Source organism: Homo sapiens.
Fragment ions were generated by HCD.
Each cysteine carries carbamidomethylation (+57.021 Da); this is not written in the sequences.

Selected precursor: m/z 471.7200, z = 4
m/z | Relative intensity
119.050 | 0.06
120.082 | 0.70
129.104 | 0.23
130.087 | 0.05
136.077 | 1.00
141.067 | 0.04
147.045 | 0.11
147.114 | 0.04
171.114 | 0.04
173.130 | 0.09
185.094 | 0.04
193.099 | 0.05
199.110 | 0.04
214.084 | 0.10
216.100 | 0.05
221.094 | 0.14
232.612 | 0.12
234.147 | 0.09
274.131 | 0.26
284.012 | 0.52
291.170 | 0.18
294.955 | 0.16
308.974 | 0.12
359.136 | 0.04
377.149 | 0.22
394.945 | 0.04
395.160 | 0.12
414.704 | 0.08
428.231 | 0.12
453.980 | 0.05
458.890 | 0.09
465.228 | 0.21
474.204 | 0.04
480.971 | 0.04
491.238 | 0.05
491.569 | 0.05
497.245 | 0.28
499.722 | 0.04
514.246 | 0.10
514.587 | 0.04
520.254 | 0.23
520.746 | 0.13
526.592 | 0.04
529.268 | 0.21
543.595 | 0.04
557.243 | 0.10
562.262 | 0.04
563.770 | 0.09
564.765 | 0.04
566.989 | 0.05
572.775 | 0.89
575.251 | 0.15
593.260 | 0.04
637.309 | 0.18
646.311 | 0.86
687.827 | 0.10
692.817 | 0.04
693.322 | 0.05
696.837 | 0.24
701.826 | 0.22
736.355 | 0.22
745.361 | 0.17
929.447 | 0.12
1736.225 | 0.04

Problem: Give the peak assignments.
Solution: y1 = 147.114, y2 = 234.147, y3 = 291.170, y4 = 428.231, y7^2 = 414.704, y8 = 929.447, y8^2 = 465.228, y10^2 = 572.775, y11^2 = 646.311, y12^2 = 696.837, y13^2 = 745.361, y13^3 = 497.245, y14^4 = 394.945, b2 = 221.094, b4 = 395.160, b6 = 593.260, y1-H2O = 129.104, y1-NH3 = 130.087, y9-H2O^2 = 520.254, y9-NH3^2 = 520.746, y10-H2O^2 = 563.770, y11-H2O^2 = 637.309, y12-H2O^2 = 687.827, y13-H2O^2 = 736.355, b4-H2O = 377.149, b5-H2O = 474.204, b6-H2O = 575.251, a2 = 193.099, internal PT-CO = 171.114, internal SP = 185.094, internal PT = 199.110, internal SQ = 216.100, imm F = 120.082, imm Y = 136.077

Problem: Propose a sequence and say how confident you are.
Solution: YGSSPTFSQTDREHGSK (0.99)